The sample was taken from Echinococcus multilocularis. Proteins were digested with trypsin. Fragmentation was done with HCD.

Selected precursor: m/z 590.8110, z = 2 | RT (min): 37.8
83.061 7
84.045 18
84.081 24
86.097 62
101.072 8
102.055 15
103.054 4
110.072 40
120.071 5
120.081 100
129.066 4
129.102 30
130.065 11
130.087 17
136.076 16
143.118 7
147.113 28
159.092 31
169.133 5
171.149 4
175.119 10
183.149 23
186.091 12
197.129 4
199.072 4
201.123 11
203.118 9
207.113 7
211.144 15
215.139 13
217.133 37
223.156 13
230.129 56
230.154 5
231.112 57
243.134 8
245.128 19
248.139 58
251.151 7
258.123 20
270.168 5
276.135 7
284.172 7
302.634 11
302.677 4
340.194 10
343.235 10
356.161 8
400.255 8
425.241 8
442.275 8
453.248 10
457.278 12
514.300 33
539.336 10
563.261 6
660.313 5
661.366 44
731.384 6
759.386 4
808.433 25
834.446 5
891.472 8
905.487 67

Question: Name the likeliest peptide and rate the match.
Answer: QFPFFGGGPVK
Conf.: 99%

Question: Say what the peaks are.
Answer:
y1 +K: 147.113
y3 +PV: 343.235
y4 +G: 400.255
y5 +G: 457.278
y6 +G: 514.300
y7 +F: 661.366
y8 +F: 808.433
y9 +P: 905.487
y9^2: 453.248
b2 +QF: 276.135
y1-H2O: 129.102
y1-NH3: 130.087
b2-H2O: 258.123
b3-NH3: 356.161
a1: 101.072
a2: 248.139
internal-PFFGGG: 563.261
immonium Q-NH3: 84.045
immonium K-NH3: 84.081
immonium F: 120.081